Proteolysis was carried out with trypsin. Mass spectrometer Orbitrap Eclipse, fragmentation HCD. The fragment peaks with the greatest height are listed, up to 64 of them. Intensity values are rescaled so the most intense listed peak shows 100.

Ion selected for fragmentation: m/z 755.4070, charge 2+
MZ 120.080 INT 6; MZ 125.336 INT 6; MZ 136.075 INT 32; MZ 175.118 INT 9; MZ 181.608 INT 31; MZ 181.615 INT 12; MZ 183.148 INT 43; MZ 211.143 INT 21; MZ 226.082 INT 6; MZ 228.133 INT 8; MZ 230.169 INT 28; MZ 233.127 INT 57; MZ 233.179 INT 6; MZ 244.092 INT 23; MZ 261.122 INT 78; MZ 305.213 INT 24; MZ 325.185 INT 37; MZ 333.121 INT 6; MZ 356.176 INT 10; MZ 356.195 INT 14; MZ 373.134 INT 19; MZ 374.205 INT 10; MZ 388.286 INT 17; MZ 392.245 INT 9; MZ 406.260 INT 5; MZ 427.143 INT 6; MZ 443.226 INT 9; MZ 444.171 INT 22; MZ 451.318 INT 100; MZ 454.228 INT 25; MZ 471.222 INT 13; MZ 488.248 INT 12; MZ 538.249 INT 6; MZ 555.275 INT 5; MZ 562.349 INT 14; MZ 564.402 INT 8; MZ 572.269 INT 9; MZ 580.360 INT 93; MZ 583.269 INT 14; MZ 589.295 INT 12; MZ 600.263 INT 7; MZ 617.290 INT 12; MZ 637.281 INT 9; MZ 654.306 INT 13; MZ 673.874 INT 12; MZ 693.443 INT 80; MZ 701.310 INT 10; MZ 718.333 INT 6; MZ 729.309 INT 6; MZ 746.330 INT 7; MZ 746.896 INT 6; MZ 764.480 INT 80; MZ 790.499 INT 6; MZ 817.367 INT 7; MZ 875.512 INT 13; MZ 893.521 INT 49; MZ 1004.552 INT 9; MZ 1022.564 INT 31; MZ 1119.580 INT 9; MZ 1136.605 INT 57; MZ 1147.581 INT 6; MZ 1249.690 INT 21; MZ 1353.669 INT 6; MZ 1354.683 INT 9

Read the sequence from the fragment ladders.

The 2+ precursor at m/z 755.4070 corresponds to a neutral mass of 1508.799 Da.

Beginning at water plus a proton (19.018), read the y ions from the C-terminus:
y1 451.318: +432.300 = K(+304.21)
y2 580.360: +129.042 = E
y3 693.443: +113.083 = L/I
y4 764.480: +71.037 = A
y5 893.521: +129.041 = E
y6 1022.564: +129.043 = E
y7 1136.605: +114.041 = N
y8 1249.690: +113.085 = L/I
Between the last y ion and the whole peptide (MH+): 260.12 = maybe L/I + M(+15.99), or P + Y; order not shown

Series: b; read from: N-terminus; start: a proton (1.007):
b2 261.122: +260.115 = maybe L/I + M(+15.99), or P + Y; order not shown
b3 374.205: +113.083 = L/I
b4 488.248: +114.043 = N
b5 617.290: +129.042 = E
b6 746.330: +129.040 = E
b7 817.367: +71.037 = A
From the end of the b ladder to the whole peptide (MH+, less water): 674.43 = a gap (residues unknown)

From these steps alone: {260.115}LNEEALEK(+304.21). Read L as L or I.

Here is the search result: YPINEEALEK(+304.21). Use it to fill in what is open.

The gap of 260.115 is YP, calculated 260.116.
Peptide mass: 1508.805 Da (calculated).

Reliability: firm, 99%
Identified fragments: {"imm(Y)": 136.075, "int(PI-CO)": 183.148, "int(PI)": 211.143, "int(NE-H2O)": 226.082, "int(IN)": 228.133, "a2": 233.127, "int(NE)": 244.092, "b2": 261.122, "whole tag": 305.213, "int(PIN)": 325.185, "b3-H2O": 356.195, "int(NEE)": 373.134, "b3": 374.205, "int(NEEA)": 444.171, "y1": 451.318, "int(PINE)": 454.228, "b4-NH3": 471.222, "b4": 488.248, "y2-H2O": 562.349, "y2": 580.360, "int(PINEE)": 583.269, "a5": 589.295, "b5-NH3": 600.263, "b5": 617.290, "int(PINEEA)": 654.306, "y9^2": 673.874, "y3": 693.443, "a6": 718.333, "b6-NH3": 729.309, "b6": 746.330, "precursor-NH3^2": 746.896, "y4": 764.480, "b7": 817.367, "y5-H2O": 875.512, "y5": 893.521, "y6-H2O": 1004.552, "y6": 1022.564, "y7-NH3": 1119.580, "y7": 1136.605, "y8": 1249.690}